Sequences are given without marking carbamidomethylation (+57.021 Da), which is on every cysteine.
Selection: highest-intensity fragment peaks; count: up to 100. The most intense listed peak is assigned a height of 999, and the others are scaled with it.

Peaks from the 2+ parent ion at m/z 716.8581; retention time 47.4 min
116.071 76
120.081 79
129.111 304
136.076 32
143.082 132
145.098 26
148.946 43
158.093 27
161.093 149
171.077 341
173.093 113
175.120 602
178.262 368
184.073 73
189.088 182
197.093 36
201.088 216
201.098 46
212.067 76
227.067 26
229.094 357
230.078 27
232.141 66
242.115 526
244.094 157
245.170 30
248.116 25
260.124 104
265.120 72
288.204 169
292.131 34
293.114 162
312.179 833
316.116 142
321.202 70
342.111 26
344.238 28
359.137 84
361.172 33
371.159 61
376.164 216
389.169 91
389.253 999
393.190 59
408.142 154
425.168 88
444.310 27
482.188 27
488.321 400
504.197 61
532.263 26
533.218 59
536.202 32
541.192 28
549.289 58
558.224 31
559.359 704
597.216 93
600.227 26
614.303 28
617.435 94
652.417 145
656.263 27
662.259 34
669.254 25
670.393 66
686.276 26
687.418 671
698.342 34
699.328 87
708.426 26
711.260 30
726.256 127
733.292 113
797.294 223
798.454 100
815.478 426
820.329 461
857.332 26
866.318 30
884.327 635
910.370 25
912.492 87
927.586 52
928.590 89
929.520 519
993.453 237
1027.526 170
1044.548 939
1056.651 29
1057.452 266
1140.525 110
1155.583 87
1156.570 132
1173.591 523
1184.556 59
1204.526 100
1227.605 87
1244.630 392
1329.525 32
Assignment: STAEDNQQAVTIR (99%)
Elemental formula: C57H97N19O24 | Theoretical neutral mass: 1431.6954 Da | Error: +4.4 ppm | Intensity explained: 56% | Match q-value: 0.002 | From protein: Chaperone protein DnaK (dnaK, Q2KDW6) | Protein positions: 422-434 | Neutral mass: 1431.702 Da | Stretches of unproven order: S1-T2
Fragment ions: 175.120 -> y1, 288.204 -> y2, 389.253 -> y3, 488.321 -> y4, 559.359 -> y5, 687.418 -> y6, 815.478 -> y7, 929.520 -> y8, 1044.548 -> y9, 1173.591 -> y10, 1244.630 -> y11, 189.088 -> b2, 260.124 -> b3, 389.169 -> b4, 504.197 -> b5, 158.093 -> y1-NH3, 670.393 -> y6-NH3, 798.454 -> y7-NH3, 912.492 -> y8-NH3, 1027.526 -> y9-NH3, 1155.583 -> y10-H2O, 1156.570 -> y10-NH3, 1227.605 -> y11-NH3, 614.303 -> y11-NH3++, 171.077 -> b2-H2O, 242.115 -> b3-H2O, 371.159 -> b4-H2O, 600.227 -> b6-H2O, 857.332 -> b8-NH3, 161.093 -> a2, 361.172 -> a4, 145.098 -> int. TA-CO, 173.093 -> int. TA, 201.088 -> int. AE, 230.078 -> int. DN, 316.116 -> int. AED

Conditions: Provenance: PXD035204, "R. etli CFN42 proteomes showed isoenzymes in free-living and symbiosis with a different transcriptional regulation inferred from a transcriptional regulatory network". Sample organism: Rhizobium etli CFN 42. Sample details: strain: CFN42; material: bacteroids from root nodules; setting: symbiosis with Phaseolus vulgaris; time: 18 days post-inoculation. The peptides come from proteins digested with trypsin. These are HCD spectra acquired on LTQ.